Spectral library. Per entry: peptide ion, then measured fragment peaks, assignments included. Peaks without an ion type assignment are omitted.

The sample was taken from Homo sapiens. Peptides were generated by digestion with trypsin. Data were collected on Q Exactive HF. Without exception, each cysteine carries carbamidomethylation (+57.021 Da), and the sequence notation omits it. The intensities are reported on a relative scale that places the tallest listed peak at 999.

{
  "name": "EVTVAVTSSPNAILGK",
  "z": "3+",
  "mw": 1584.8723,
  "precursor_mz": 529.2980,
  "moz": [143.118, 147.112, 171.113, 201.122, 204.135, 211.108, 212.102, 229.120, 254.150, 272.163, 283.140, 312.153, 317.216, 330.165, 356.723, 370.172, 371.230, 396.224, 411.222, 429.239, 430.300, 482.260, 500.267, 501.341, 509.311, 581.323, 599.348, 615.381, 712.444, 799.468, 886.515],
  "h": [407, 469, 409, 999, 413, 179, 289, 159, 101, 399, 488, 339, 441, 131, 415, 90, 167, 301, 459, 96, 156, 378, 238, 286, 152, 147, 100, 256, 726, 219, 191],
  "ion": ["int. VA-CO", "y1+", "int. VA", "a2+", "y2+", "b2-H2O+", "int. PN", "b2+", "int. TVA-H2O", "int. TVA", "int. PNA", "b3-H2O+", "y3+", "b3+", "y7++", "int. SPNA", "int. VTVA", "int. PNAI", "b4-H2O+", "b4+", "y4+", "b5-H2O+", "b5+", "y5+", "int. PNAIL", "b6-H2O+", "b6+", "y6+", "y7+", "y8+", "y9+"]
}
Assignment confidence: 99%

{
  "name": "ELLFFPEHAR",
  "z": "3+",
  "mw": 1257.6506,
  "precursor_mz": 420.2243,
  "moz": [175.118, 215.138, 246.155, 305.158, 383.220, 512.260, 609.315, 756.381],
  "h": [999, 310, 92, 688, 268, 227, 806, 188],
  "ion": ["y1+", "a2+", "y2+", "y5++", "y3+", "y4+", "y5+", "y6+"]
}
Assignment confidence: 99%